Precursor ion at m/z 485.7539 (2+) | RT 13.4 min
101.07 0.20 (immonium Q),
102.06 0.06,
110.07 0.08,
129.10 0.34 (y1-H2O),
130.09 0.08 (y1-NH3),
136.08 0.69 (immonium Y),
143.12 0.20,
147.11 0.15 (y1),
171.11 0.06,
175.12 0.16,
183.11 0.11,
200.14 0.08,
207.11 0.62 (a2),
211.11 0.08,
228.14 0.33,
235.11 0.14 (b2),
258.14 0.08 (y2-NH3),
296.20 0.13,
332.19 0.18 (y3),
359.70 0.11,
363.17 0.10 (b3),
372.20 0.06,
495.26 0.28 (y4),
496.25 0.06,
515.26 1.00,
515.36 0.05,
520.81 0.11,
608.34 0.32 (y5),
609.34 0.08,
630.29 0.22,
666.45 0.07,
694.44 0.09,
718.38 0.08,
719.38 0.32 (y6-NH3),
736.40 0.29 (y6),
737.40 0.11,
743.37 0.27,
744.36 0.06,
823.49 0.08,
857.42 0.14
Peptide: AYQLYGQK (high, 99%)
Formula: C45H67N11O13
Precursor error: +1.3 ppm
Bond coverage: 5 of 7
Source protein: BREX system P-loop protein BrxC (DEACI_0022, A0A8S0WR72)

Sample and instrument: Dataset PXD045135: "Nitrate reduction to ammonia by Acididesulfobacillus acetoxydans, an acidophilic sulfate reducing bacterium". Source organism: Acididesulfobacillus acetoxydans. Recorded for this sample: strain: DSM 29876; material: cells; medium: anoxic basal medium with glycerol and yeast extract; time: mid-exponential phase; treatment: nitrate as electron acceptor (20 mM nitrate). Protease for the digest: trypsin. Instrument used: Orbitrap Exploris 480. Fragmentation used: HCD.